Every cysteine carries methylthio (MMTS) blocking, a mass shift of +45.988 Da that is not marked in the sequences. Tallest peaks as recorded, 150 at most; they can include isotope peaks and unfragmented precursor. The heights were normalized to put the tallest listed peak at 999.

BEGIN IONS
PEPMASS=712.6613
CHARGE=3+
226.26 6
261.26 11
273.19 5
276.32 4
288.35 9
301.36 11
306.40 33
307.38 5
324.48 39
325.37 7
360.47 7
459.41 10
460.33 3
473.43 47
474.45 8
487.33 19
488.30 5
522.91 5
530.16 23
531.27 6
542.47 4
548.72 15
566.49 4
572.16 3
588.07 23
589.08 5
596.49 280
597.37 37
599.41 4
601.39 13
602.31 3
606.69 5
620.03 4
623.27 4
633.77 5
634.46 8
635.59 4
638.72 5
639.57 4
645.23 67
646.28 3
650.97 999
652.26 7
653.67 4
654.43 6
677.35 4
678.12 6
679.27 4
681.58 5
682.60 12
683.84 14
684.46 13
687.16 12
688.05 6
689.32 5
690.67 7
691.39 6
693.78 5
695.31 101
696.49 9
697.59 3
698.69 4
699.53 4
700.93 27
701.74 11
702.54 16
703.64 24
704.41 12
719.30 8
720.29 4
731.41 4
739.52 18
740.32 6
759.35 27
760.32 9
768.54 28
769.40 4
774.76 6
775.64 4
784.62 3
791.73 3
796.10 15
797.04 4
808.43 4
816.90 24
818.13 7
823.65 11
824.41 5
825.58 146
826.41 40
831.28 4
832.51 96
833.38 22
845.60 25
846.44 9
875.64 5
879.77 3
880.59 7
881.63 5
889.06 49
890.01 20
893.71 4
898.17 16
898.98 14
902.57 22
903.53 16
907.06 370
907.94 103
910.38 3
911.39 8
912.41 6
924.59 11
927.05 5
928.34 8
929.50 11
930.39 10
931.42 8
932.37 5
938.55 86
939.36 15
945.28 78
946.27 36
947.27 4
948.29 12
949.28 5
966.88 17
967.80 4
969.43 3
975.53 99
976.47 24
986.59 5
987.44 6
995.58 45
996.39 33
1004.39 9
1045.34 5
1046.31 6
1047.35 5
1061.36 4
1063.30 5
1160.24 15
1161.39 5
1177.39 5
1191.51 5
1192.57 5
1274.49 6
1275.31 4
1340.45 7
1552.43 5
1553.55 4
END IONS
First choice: SVHYNDGGDFGNREDLVNK
Reliability: 0.99
Calculated monoisotopic mass: 2134.9668 Da | Explained intensity: 62% | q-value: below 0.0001 | Protein match: 60S ribosomal protein L7 (BEMITA_LOCUS303, A0A9P0A068) | Location: 268-286 | Organism: Bemisia tabaci
Fragment annotation:
- b3-H2O, 306.40
- b3, 324.48
- y10^2+, 596.49
- y17^3+, 650.97
- y14-H2O^2+, 759.35
- y14^2+, 768.54
- y15^2+, 825.58
- b15^2+, 832.51
- b16^2+, 889.06
- y16^2+, 907.06
- b17^2+, 938.55
- b9, 945.28
- b9 iso1, 946.27
- y17^2+, 975.53
- b18^2+, 995.58

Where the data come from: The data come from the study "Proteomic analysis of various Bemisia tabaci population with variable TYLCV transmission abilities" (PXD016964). Taxon: Bemisia tabaci. The sample: material: whole adult insects; medium: cotton seedlings. The proteins were cleaved with trypsin. Run on LTQ Orbitrap Velos. Fragment tolerance: 0.5 m/z.